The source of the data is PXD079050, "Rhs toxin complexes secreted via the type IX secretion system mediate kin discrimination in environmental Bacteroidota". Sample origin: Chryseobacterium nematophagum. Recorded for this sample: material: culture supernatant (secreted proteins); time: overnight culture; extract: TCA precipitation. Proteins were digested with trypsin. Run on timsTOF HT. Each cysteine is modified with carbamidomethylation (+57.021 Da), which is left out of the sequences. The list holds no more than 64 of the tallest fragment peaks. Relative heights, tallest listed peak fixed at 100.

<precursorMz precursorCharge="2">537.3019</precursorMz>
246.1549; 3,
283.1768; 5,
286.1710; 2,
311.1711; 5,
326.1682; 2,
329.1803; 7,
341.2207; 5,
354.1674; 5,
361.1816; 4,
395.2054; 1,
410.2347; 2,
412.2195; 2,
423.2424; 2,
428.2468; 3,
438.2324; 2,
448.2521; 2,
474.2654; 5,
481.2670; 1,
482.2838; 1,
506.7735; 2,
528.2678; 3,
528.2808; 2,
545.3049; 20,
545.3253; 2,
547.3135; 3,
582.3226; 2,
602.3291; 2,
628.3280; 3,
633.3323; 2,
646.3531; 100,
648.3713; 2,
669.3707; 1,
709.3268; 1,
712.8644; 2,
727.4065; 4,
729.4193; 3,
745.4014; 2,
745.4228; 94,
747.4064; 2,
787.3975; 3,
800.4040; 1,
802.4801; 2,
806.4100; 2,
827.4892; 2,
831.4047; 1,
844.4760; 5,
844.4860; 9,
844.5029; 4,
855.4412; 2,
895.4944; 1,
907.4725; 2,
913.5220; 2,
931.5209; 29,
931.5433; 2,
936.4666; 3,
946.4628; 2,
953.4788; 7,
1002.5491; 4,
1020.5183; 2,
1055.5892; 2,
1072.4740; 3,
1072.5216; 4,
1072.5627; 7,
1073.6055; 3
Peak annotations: 646.3531: y6+, 745.4228: y7+, 931.5209: y9+, 545.3049: y5+, 844.4860: y8+, 329.1803: b4+, 474.2654: y4+, 311.1711: b4-H2O+, 1002.5491: y10+, 727.4065: y7-H2O+, 361.1816: y3+, 246.1549: y2+, 428.2468: b5+, 582.3226: b7-H2O+, 410.2347: b5-H2O+, 913.5220: y9-H2O+, 528.2808: y5-NH3+
Ranking:
1) AASVVTALDAR [99%]
Calculated monoisotopic mass: 1072.5877 Da; Explained intensity: 71%; Cleavages seen: 9 of 10; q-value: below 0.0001; Stretches of unproven order: A10-R11